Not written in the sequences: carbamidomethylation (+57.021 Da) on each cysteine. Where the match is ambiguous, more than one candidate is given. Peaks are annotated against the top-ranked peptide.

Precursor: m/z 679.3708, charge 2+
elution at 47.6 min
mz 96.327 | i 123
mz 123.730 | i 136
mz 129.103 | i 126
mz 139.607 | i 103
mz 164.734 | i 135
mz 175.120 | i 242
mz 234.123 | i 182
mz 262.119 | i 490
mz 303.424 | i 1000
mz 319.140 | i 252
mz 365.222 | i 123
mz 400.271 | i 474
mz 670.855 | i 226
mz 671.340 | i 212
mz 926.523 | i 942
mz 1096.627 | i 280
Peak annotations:
y1 +R	175.120
y3 +PK	400.271
y8	926.523
y10 +GI	1096.627
b2 +NF	262.119
b3 +G	319.140
a2	234.123
parent-NH3++	670.855
Candidates:
1. NFGIGQNVQPKR, 90%
PTMs: none
Molecular formula: C59H96N20O17
Calculated monoisotopic mass: 1356.7262 Da
Error: +0.6 ppm
Share of listed intensity explained: 61%
Bonds covered: 5 of 11
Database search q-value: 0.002
Protein: 60S ribosomal protein L7a (Dvir\GJ16679, B4M825)
Residues: 43-54
Protein's organism: Drosophila virilis
Measured neutral mass: 1356.727 Da
Residues whose order the peaks leave open: N1-F2, G5-Q9, P10-K11

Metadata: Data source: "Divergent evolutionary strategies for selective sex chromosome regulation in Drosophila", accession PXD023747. Sample species: Drosophila virilis. Sample details: treatment: FLAG-only control pull-down; extract: anti-FLAG affinity purification, on-bead tryptic digest. The proteins were cleaved with trypsin. Which instrument and fragmentation? Q Exactive HF and HCD.